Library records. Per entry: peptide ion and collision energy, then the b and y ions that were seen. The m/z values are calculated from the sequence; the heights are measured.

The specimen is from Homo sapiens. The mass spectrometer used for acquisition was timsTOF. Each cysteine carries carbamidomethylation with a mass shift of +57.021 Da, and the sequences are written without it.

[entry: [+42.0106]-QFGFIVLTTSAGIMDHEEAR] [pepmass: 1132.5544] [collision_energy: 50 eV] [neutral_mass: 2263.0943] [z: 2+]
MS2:
375.17 : 100 <b3>
375.20 : 95 <y3>
504.24 : 84 <y4>
522.23 : 69 <b4>
635.32 : 73 <b5>
641.30 : 48 <y5>
734.39 : 54 <b6>
756.33 : 62 <y6>
847.47 : 93 <b7>
887.37 : 59 <y7>
1057.47 : 63 <y9>
1128.51 : 85 <y10>
1215.54 : 48 <y11>
1417.64 : 64 <y13>
1530.72 : 64 <y14>
1629.79 : 43 <y15>

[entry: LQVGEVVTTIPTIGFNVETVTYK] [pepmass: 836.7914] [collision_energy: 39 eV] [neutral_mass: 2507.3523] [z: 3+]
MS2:
242.15 : 97 <b2>
310.18 : 32 <y2>
341.22 : 21 <b3>
398.24 : 13 <b4>
411.22 : 20 <y3>
510.29 : 37 <y4>
527.28 : 24 <b5>
550.78 : 41 <y9++>
611.34 : 31 <y5>
626.35 : 25 <b6>
635.84 : 28 <y11++>
686.36 : 24 <y12++>
725.42 : 61 <b7>
734.89 : 100 <y13++>
740.38 : 29 <y6>
791.43 : 70 <y14++>
826.47 : 14 <b8>
839.45 : 34 <y7>
892.48 : 11 <y16++>
927.51 : 17 <b9>
953.49 : 38 <y8>
991.55 : 25 <y18++>
1040.60 : 27 <b10>
1084.58 : 35 <y20++>
1100.56 : 22 <y9>
1157.58 : 83 <y10>
1238.70 : 18 <b12>
1270.67 : 15 <y11>
1351.78 : 19 <b13>
1371.72 : 14 <y12>
1468.77 : 15 <y13>

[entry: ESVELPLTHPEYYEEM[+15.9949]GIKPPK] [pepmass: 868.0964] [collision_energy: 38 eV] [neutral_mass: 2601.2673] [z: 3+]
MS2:
316.15 : 36 <b3>
341.22 : 75 <y3>
445.19 : 46 <b4>
458.25 : 31 <y8++>
469.31 : 24 <y4>
558.28 : 32 <b5>
639.42 : 27 <y6>
655.33 : 33 <b6>
750.36 : 85 <y12++>
768.41 : 13 <b7>
786.45 : 31 <y7>
798.88 : 30 <y13++>
867.41 : 60 <y14++>
869.46 : 55 <b8>
915.50 : 17 <y8>
917.94 : 35 <y15++>
974.48 : 29 <y16++>
1023.01 : 46 <y17++>
1044.54 : 26 <y9>
1067.49 : 69 <b18++>
1079.55 : 41 <y18++>
1131.54 : 26 <b19++>
1144.07 : 100 <y19++>
1193.60 : 30 <y20++>
1207.60 : 29 <y10>

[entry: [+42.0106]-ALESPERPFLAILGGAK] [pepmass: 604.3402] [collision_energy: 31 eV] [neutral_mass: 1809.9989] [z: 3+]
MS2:
218.15 : 18 <y2>
227.14 : 14 <b2>
275.17 : 15 <y3>
332.19 : 39 <y4>
356.18 : 10 <b3>
443.21 : 13 <b4>
445.28 : 21 <y5>
445.28 : 23 <y9++>
558.36 : 17 <y6>
571.86 : 23 <y11++>
627.33 : 6 <b11++>
629.40 : 12 <y7>
684.90 : 32 <y13++>
728.42 : 100 <y14++>
742.48 : 13 <y8>
792.94 : 83 <y15++>
825.41 : 11 <b7>
849.48 : 14 <y16++>
889.55 : 14 <y9>
986.60 : 6 <y10>
1182.62 : 10 <b10>